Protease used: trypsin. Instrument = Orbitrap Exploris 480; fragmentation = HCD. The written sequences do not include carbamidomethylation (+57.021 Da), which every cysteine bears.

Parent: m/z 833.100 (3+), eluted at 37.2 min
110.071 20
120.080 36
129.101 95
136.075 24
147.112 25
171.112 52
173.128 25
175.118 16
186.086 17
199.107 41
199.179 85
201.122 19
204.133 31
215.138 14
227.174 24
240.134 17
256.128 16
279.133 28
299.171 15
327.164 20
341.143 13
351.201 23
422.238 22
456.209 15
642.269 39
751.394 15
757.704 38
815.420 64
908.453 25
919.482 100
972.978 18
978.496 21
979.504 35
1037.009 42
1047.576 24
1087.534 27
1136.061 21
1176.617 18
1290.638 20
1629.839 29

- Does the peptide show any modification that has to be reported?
  None.

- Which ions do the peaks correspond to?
  120.080 F immonium; 129.101 y1-H2O; 147.112 y1; 171.112 int. PT-CO; 173.128 int. SL-CO; 199.107 int. PT; 199.179 a2; 201.122 int. SL; 204.133 y2; 227.174 b2; 256.128 int. PTG; 327.164 int. PTGA; 341.143 int. PEN; 351.201 y3; 422.238 y4; 456.209 int. PTGAE; 751.394 y7; 757.704 y22^3; 815.420 y15^2; 908.453 y17^2; 919.482 y9; 972.978 y18^2; 1037.009 y20^2; 1047.576 y10; 1087.534 y21^2; 1136.061 y22^2; 1176.617 y11; 1629.839 y15

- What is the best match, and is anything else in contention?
  1. LIPTGAEGEPENLEKPASLEAFGK | 99%